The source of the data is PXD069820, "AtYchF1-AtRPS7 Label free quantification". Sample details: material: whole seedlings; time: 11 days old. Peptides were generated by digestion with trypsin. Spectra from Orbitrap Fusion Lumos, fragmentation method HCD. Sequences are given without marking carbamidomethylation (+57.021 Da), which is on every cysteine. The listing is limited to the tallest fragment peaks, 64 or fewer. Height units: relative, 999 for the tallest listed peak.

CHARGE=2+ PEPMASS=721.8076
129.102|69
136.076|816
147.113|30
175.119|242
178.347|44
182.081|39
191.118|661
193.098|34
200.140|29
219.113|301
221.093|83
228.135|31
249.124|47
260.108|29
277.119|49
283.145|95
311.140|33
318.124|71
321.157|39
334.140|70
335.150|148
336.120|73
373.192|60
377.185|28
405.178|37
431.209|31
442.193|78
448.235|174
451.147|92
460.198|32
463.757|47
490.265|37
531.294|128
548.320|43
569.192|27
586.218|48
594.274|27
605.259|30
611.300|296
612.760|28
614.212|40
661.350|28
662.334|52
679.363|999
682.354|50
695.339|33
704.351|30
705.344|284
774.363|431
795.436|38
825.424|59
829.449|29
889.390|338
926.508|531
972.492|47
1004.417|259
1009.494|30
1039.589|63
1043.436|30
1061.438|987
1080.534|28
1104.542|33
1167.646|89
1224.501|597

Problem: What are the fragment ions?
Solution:
| m/z | ion |
|---|---|
| 136.08 | Imm-Y |
| 175.12 | y1 |
| 191.12 | a2 |
| 193.10 | internal YG-CO |
| 219.11 | b2 |
| 221.09 | internal YG |
| 283.15 | internal FY-CO |
| 311.14 | internal FY |
| 318.12 | y2-NH3 |
| 335.15 | y2 |
| 336.12 | internal YGD |
| 431.21 | y3-NH3 |
| 448.24 | y3 |
| 451.15 | internal YGDD |
| 594.27 | y4-NH3 |
| 611.30 | y4 |
| 612.76 | y9++ |
| 774.36 | y5 |
| 889.39 | y6 |
| 1004.42 | y7 |
| 1043.44 | y8-H2O |
| 1061.44 | y8 |
| 1224.50 | y9 |

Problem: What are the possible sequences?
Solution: AFYGDDYYICR (prob. 0.99)
Further peaks fit a co-eluting peptide: FEGALPANQLVER [z=2] - b2 277.12, b3 334.14, b4 405.18, y7 829.45, y8 926.51, y9 1039.59, y11 1167.65